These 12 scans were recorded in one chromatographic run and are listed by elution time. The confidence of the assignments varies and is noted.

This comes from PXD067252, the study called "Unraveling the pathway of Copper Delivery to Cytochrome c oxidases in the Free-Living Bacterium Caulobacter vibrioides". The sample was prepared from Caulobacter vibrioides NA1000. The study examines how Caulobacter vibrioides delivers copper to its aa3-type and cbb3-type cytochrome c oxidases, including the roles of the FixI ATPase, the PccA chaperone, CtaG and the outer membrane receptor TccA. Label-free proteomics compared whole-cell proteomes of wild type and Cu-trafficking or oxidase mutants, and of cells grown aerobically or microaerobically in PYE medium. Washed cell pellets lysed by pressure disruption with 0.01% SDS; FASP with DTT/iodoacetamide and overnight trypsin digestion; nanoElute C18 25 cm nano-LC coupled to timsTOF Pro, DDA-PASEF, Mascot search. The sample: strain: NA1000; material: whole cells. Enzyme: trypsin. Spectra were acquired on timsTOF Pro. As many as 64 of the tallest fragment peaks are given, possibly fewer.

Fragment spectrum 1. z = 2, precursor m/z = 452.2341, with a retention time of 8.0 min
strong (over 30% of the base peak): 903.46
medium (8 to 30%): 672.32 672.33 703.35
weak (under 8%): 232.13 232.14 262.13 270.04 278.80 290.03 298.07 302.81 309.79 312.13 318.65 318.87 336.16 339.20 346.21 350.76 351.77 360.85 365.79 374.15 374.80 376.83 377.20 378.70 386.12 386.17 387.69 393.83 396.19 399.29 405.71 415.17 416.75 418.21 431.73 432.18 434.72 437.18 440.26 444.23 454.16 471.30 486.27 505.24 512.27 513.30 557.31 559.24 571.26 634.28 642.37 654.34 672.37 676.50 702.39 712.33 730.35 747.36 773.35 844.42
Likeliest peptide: LRESADGR
P(correct): 90%
Other possibilities: -
Modified residues: none | Elemental formula: C35H62N14O14 | Precursor error: -3.7 ppm | Bond coverage: 5 of 7 | Measured neutral mass: 902.454 Da | Residues whose order the peaks leave open: L1-R2, G7-R8
Ion assignments: y2 (232.14) | y4 (418.21) | b4 (486.27) | y5 (505.24) | b5 (557.31) | y6 (634.28) | b6 (672.33) | b7-17 (712.33) | y7-17 (773.35) | p (903.46)

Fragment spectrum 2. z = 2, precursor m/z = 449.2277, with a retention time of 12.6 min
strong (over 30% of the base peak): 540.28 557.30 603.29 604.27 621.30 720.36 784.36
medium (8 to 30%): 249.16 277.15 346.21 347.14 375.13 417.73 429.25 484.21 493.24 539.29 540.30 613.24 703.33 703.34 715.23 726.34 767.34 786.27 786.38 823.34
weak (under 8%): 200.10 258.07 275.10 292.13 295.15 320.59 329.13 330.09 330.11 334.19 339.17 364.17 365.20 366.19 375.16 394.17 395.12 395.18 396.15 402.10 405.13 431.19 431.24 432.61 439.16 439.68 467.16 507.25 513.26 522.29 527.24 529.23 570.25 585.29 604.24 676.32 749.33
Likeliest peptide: LYQM(ox)AQK
P(correct): 99%
Other possibilities: -
Modified residues: oxidation on M4 | Elemental formula: C39H64N10O12S | Precursor error: -1.9 ppm | Bond coverage: 4 of 6 | Measured neutral mass: 896.441 Da | Residues whose order the peaks leave open: A5-K7
Ion assignments: a2 (249.16) | b2 (277.15) | y3 (346.21) | int QM(ox)A (347.14) | y4-64 (429.25) | int YQM(ox) (439.16) | y4 (493.24) | y5-64 (557.30) | y5-17 (604.27) | y5 (621.30) | y6-64 (720.36) | y6-17 (767.34) | y6 (784.36)

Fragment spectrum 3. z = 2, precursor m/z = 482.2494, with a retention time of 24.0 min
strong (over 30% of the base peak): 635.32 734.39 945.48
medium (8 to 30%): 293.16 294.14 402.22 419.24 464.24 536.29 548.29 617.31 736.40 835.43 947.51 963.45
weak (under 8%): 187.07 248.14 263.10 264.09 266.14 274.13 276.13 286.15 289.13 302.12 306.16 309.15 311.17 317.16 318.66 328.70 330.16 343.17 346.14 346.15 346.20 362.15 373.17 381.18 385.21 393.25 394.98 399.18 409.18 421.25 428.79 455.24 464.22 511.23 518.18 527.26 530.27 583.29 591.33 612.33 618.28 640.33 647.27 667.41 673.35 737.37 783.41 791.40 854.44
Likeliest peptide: QTVSEIMR
P(correct): 99%
Other possibilities: -
Modified residues: none | Elemental formula: C39H70N12O14S | Precursor error: -1.3 ppm | Bond coverage: 6 of 7 | Measured neutral mass: 962.484 Da | Residues whose order the peaks leave open: M7-R8
Ion assignments: y2-17 (289.13) | y2 (306.16) | y5-18^2+ (309.15) | b3-18 (311.17) | y3-17 (402.22) | y3 (419.24) | y4-18 (530.27) | y4 (548.29) | y5-18 (617.31) | y5 (635.32) | b6-18 (640.33) | y6 (734.39) | y7 (835.43)

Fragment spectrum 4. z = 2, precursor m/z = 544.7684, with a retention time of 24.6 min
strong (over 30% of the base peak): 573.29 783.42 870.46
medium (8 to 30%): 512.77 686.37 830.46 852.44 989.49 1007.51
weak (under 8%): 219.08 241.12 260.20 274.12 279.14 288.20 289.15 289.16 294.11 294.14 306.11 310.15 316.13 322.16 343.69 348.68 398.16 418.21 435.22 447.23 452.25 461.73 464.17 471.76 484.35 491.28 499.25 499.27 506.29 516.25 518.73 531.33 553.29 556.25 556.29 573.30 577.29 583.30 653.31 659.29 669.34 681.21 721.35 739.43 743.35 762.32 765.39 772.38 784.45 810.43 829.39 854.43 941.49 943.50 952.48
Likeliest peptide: M(ox)ASPLHFGGR
P(correct): 99%
Other possibilities: -
Modified residues: oxidation on M1 | Elemental formula: C47H73N15O13S | Precursor error: -1.0 ppm | Bond coverage: 7 of 9 | Measured neutral mass: 1087.522 Da | Residues whose order the peaks leave open: G8-R10
Ion assignments: b2 (219.08) | y3 (289.16) | b3 (306.11) | y6^2+ (343.69) | b5-64 (452.25) | p-64^2+ (512.77) | b5 (516.25) | y5-17 (556.25) | y5 (573.29) | b6 (653.31) | y6-17 (669.34) | y6 (686.37) | y7 (783.42) | y8-18 (852.44) | y8 (870.46) | y9 (941.49)

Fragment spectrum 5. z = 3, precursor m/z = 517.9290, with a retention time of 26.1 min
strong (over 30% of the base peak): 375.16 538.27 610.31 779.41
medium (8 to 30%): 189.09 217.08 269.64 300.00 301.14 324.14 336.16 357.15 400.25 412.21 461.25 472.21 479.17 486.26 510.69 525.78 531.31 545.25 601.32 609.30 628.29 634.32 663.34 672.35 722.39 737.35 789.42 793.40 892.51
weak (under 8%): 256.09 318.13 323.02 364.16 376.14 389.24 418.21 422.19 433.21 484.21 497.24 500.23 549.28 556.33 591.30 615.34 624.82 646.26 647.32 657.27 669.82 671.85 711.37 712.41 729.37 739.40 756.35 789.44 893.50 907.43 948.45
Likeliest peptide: GEVTDTGIGIAPEHR
P(correct): 90%
Other possibilities: -
Modified residues: none | Elemental formula: C65H106N20O24 | Precursor error: -2.4 ppm | Bond coverage: 5 of 14 | Measured neutral mass: 1550.765 Da | Residues whose order the peaks leave open: G1-D5, T6-I8, P12-R15
Ion assignments: y4^2+ (269.64) | int TDT (318.13) | y10^2+ (525.78) | y4 (538.27) | y5-18 (591.30) | y5 (609.30) | y12-18^2+ (624.82) | y6 (722.39) | y7 (779.41)

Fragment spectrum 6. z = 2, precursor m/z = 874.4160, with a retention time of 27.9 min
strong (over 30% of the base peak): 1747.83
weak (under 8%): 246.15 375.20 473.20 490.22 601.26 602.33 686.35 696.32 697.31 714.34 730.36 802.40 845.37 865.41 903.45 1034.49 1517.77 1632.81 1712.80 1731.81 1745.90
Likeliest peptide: DDKNQIMTAEGAVEAR
P(correct): 99%
Other possibilities: -
Modified residues: none | Elemental formula: C70H118N22O28S | Precursor error: -1.8 ppm | Bond coverage: 10 of 15 | Measured neutral mass: 1746.817 Da | Residues whose order the peaks leave open: K3-N4, A9-E10, G11-V13, A15-R16
Ion assignments: y2 (246.15) | y3 (375.20) | b4 (473.20) | b5 (601.26) | y6 (602.33) | y13-18^2+ (686.35) | b6-18 (696.32) | b6-17 (697.31) | b6 (714.34) | y8 (802.40) | b7 (845.37) | p-18^2+ (865.41) | y9 (903.45) | y10 (1034.49) | y14 (1517.77) | y15 (1632.81) | p (1747.83)

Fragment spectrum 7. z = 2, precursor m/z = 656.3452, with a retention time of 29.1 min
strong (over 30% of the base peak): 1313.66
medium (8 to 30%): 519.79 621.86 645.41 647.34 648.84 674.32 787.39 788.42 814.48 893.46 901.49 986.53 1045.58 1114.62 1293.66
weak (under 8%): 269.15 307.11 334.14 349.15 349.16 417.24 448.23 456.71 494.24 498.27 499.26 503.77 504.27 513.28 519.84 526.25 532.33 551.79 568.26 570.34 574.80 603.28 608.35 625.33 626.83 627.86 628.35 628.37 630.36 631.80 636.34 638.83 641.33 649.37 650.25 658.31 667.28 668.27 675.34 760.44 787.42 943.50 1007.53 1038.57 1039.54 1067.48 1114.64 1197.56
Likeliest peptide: HEREDLLLMR
P(correct): 90%
Other possibilities: -
Modified residues: none | Elemental formula: C55H94N18O17S | Precursor error: -0.5 ppm | Bond coverage: 6 of 9 | Measured neutral mass: 1310.676 Da | Residues whose order the peaks leave open: H1-E2, R3-E4, M9-R10
Ion assignments: b5^2+ (334.14) | b8^2+ (503.77) | b8^2+ iso1 (504.27) | y4 (532.33) | y5 (645.41) | p-18^2+ (647.34) | b5-17 (650.25) | b5 (667.28) | y6 (760.44) | b7 (893.46) | y8 (1045.58)

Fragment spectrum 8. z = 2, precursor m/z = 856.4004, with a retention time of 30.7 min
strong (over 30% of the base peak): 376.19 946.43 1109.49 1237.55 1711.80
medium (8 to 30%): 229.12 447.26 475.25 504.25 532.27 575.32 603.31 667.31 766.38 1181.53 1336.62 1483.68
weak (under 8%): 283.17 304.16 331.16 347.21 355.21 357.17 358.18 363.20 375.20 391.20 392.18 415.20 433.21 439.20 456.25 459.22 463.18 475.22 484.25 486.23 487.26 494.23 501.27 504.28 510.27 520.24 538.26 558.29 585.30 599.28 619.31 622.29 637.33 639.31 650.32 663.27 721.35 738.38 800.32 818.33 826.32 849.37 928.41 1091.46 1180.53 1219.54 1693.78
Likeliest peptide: VEFVGAYPSYDEAHK
P(correct): 99%
Other possibilities: -
Modified residues: none | Elemental formula: C79H110N18O25 | Precursor error: -1.6 ppm | Bond coverage: 10 of 14 | Measured neutral mass: 1710.786 Da | Residues whose order the peaks leave open: V1-E2, S9-Y10, A13-K15
Ion assignments: b2 (229.12) | int FVG (304.16) | y3 (355.21) | b3-18 (358.18) | int FVGA (375.20) | b3 (376.19) | int VGAY (391.20) | int EFVG (433.21) | a4 (447.26) | int PSYD (463.18) | b4 (475.25) | y4 (484.25) | a5 (504.28) | b5 (532.27) | a6 (575.32) | b6-18 (585.30) | y5 (599.28) | b6 (603.31) | a7 (738.38) | b7 (766.38) | y7 (849.37) | y8-18 (928.41) | y8 (946.43) | y9 (1109.49) | y10 (1180.53) | y11-18 (1219.54) | y11 (1237.55) | y12 (1336.62) | y13 (1483.68) | p (1711.80)

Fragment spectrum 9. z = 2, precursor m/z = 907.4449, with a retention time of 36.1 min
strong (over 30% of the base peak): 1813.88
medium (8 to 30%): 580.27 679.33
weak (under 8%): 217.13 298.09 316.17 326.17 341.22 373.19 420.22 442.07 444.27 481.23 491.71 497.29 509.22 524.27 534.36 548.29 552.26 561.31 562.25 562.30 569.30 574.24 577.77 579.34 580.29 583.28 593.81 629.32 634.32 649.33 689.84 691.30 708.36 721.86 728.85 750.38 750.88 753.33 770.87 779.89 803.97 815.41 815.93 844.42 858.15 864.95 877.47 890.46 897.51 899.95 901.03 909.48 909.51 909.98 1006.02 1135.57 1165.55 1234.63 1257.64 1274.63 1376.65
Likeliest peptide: GAWGHAVGGMGAITQAMAK
P(correct): 99%
Other possibilities: -
Modified residues: none | Elemental formula: C78H124N24O22S2 | Precursor error: -0.6 ppm | Bond coverage: 9 of 18 | Measured neutral mass: 1812.875 Da | Residues whose order the peaks leave open: G1-W3, G8-M10, G11-I13, A16-K19
Ion assignments: int MGAI (373.19) | y4 (420.22) | b5 (509.22) | y5 (548.29) | a6 (552.26) | b6-18 (562.25) | b6 (580.27) | b13^2+ (583.28) | y6 (649.33) | b7 (679.33) | y15^2+ (721.86) | y16^2+ (750.38) | y9 (890.46) | y12 (1135.57) | b13 (1165.55) | y13 (1234.63) | b15-18 (1376.65) | p (1813.88)

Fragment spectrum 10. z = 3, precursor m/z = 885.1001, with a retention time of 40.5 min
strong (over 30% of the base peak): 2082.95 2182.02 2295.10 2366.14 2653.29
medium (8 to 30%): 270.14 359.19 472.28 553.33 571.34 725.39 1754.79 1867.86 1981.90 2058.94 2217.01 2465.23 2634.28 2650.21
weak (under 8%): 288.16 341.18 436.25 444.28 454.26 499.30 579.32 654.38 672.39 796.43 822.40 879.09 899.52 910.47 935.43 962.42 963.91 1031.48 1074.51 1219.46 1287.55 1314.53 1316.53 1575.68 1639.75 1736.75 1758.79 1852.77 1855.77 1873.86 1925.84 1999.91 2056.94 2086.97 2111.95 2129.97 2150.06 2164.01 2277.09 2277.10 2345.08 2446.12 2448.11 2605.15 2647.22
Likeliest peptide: STVAIVTNIDAEHLDHWGDFDAVK
P(correct): 90%
Other possibilities: -
Modified residues: none | Elemental formula: C118H177N31O39 | Precursor error: -1.3 ppm | Bond coverage: 11 of 23 | Measured neutral mass: 2652.278 Da | Residues whose order the peaks leave open: S1-T2, A11-D15, H16-D19, F20-K24
Ion assignments: b3-18 (270.14) | b3 (288.16) | b4-18 (341.18) | b4 (359.19) | b5-18 (454.26) | b5 (472.28) | b6-18 (553.33) | b6 (571.34) | y5 (579.32) | b7-18 (654.38) | b7 (672.39) | y22^3+ (822.40) | p-18^3+ (879.09) | b9 (899.52) | y9 (1074.51) | y14 (1639.75) | y15-18 (1736.75) | y15 (1754.79) | y16 (1867.86) | y17 (1981.90) | y18 (2082.95) | y19-18 (2164.01) | y19 (2182.02) | y20-18 (2277.10) | y20 (2295.10) | y21 (2366.14) | y22 (2465.23) | p (2653.29)

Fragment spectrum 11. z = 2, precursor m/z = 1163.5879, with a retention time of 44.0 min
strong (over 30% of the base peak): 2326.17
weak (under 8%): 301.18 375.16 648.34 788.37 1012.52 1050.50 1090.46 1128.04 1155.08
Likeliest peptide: ASFIDLSSADLSPLSGALHGPDR
P(correct): 60%
Other possibilities: anything else - 40%
Measured neutral mass: 2325.161 Da
Ion assignments: p-17^2+ (1155.08) | p (2326.17)

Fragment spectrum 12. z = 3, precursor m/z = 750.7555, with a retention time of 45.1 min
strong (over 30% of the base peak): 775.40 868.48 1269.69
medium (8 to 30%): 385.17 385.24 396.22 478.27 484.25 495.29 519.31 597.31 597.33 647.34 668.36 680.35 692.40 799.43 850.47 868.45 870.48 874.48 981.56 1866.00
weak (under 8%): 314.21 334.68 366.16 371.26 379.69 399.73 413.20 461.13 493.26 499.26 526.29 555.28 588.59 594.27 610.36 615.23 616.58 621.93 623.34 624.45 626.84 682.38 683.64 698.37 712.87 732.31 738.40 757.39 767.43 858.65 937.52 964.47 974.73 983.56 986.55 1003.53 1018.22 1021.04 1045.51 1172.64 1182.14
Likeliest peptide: TVLAPSEVAIPGLQVQEPVFR
P(correct): 90%
Other possibilities: -
Modified residues: none | Elemental formula: C103H168N26O30 | Precursor error: +1.2 ppm | Bond coverage: 9 of 20 | Measured neutral mass: 2249.245 Da | Residues whose order the peaks leave open: T1-L3, P5-E7, V8-A9, G12-Q14, E17-R21
Ion assignments: b3 (314.21) | y6-17^2+ (379.69) | int APSE (385.17) | b4 (385.24) | int PGLQ (396.22) | int PSEV (413.20) | y8-17^2+ (493.26) | int PGLQV (495.29) | y11-17^2+ (626.84) | y5 (647.34) | b7-18 (680.35) | b7 (698.37) | y6-18 (757.39) | y6 (775.40) | b9-18 (850.47) | b9 (868.48) | y7 (874.48) | b10 (981.56) | y10 (1172.64) | y11 (1269.69) | y17 (1866.00)